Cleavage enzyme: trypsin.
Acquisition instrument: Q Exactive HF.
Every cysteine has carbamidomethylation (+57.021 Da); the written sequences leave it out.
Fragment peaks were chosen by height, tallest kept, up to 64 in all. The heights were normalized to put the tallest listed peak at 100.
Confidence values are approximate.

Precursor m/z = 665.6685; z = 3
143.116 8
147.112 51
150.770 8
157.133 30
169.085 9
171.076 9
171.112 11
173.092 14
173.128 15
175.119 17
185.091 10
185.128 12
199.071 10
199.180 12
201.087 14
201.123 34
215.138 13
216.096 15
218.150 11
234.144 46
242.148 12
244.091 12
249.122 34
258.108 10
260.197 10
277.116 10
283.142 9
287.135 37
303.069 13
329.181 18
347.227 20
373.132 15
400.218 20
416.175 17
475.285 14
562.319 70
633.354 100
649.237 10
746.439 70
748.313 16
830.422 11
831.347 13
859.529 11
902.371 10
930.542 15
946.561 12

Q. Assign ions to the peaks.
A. 147.11 y1 +K | 234.14 y2 +S | 347.23 y3 +I | 475.29 y5 +GA | 562.32 y6 +S | 633.35 y7 +A | 746.44 y8 +L | 859.53 y9 +L | 946.56 y10 +S | 277.12 b2 +FE | 649.24 b6 | 748.31 b7 +V | 201.12 y4-17^2 | 831.35 b8-18 | 249.12 a2 | 157.13 LA-28 internal | 173.09 TA internal | 185.13 LA internal | 201.09 AE internal | 216.10 ASG internal | 242.15 GAI internal | 244.09 DGA internal | 258.11 GAE internal | 287.14 ASGA internal | 329.18 LASG internal | 373.13 EDGA internal

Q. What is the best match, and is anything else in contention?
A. FEDGAEVTAESLLASGAISK (0.99)

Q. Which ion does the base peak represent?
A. Identity of m/z 633.354: y7 - the last 7 residues (ASGAISK), charge 1+.

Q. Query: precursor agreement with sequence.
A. The expected m/z is 665.6687, making the error -0.4 ppm.

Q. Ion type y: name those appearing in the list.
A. y1, y2, y3, y5, y6, y7, y8, y9 and y10.

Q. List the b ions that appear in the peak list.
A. b2, b6 and b7.